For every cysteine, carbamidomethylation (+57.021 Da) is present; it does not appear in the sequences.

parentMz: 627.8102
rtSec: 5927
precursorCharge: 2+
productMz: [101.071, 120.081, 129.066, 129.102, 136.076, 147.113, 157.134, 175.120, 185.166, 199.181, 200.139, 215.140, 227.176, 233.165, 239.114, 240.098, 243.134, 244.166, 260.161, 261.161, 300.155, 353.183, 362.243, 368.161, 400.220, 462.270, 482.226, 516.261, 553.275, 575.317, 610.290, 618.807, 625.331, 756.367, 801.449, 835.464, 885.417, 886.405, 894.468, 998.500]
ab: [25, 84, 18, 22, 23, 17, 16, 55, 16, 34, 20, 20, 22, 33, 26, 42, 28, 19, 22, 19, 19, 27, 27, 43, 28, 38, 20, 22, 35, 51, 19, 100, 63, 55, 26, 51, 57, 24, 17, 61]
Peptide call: QQLEMYSISR, probability 99%
PTMs: none | Formula: C53H87N15O18S | Calculated monoisotopic mass: 1253.6074 Da | Share of listed intensity explained: 48% | Bonds covered: 6 of 9 | Species: Homo sapiens | Measured neutral mass: 1253.606 Da | Stretches of unproven order: S7-S9
Fragment annotation:
101.07 a1+
136.08 immonium Y
175.12 y1+
215.14 int. LE-CO
239.11 b2-H2O+
240.10 b2-NH3+
243.13 int. LE
353.18 b3-NH3+
462.27 y4+
482.23 b4-NH3+
618.81 parent-H2O++
625.33 y5+
756.37 y6+
885.42 y7+
998.50 y8+

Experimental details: Source species: Homo sapiens. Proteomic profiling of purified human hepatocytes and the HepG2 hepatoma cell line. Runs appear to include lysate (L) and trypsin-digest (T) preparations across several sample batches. Proteins were cut into peptides with trypsin. For these spectra the fragmentation method was HCD.